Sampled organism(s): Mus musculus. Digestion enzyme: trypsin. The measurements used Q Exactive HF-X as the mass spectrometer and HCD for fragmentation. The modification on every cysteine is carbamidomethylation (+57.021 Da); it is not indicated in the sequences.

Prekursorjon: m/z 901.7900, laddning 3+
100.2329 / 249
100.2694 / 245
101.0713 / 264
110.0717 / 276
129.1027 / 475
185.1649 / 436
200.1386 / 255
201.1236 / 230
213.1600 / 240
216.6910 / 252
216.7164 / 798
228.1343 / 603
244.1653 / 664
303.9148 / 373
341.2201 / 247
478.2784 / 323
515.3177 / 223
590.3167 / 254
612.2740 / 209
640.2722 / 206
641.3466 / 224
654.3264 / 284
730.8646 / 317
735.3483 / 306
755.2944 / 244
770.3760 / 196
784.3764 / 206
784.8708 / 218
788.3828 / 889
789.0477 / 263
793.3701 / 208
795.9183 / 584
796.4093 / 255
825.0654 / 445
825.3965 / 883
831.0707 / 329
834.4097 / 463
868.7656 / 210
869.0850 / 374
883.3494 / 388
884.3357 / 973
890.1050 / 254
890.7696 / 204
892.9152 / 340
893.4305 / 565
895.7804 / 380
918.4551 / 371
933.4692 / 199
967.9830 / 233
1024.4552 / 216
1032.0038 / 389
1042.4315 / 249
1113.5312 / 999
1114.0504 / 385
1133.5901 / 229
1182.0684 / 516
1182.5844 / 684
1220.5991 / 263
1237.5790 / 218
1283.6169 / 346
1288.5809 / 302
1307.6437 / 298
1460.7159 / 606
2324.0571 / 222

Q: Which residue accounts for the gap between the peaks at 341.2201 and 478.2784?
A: That is a gap of 137.0583, so it matches histidine (H) (residue mass 137.0589).

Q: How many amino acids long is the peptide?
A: 25 residues long.

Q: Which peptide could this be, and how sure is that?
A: VIQHYEEVDLGISSSKDNVATSSPK
Assignment confidence: high

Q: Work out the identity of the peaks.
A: 1113.5312 = b9, 788.3828 = y22^3, 244.1653 = y2, 1460.7159 = y15-NH3, 795.9183 = y16^2, 1182.0684 = y22^2, 129.1027 = y1-H2O, 185.1649 = a2, 1032.0038 = y20^2, 895.7804 = precursor-H2O^3, 918.4551 = y9, 1283.6169 = b11, 831.0707 = y23^3, 478.2784 = b4, 730.8646 = y15-NH3^2, 1307.6437 = y13, 654.3264 = y13^2, 110.0717 = imm. H, 101.0713 = imm. Q, 1220.5991 = y12, 590.3167 = y6, 341.2201 = b3, 213.1600 = b2, 1133.5901 = y11, 641.3466 = b5, 1237.5790 = y23-NH3^2, 868.7656 = y24^3, 770.3760 = b6